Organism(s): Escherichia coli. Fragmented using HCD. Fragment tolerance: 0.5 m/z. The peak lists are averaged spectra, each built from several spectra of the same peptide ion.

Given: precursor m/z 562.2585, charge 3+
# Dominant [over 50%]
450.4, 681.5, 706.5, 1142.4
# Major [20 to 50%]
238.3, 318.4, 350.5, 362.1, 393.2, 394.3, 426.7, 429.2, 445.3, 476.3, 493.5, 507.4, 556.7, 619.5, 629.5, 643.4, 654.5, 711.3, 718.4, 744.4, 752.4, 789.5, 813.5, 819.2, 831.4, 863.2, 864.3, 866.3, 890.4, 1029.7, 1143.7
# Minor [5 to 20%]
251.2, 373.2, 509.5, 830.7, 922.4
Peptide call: MFTYYLNAC(cam)AGAFR (99%)
Formula: C77H109N19O20S2
Theoretical neutral mass: 1683.7538 Da
Cleavages seen: 7 of 13
Organism: Escherichia coli
Stretches of unproven order: M1-Y4, C9-A10, A12-R14
Identified fragments: 251.2 a2, 362.1 b3-H2O, 393.2 y3, 450.4 y4, 556.7 precursor-H2O³⁺, 681.5 y6, 706.5 b5, 752.4 y7, 819.2 b6, 866.3 y8, 1142.4 y10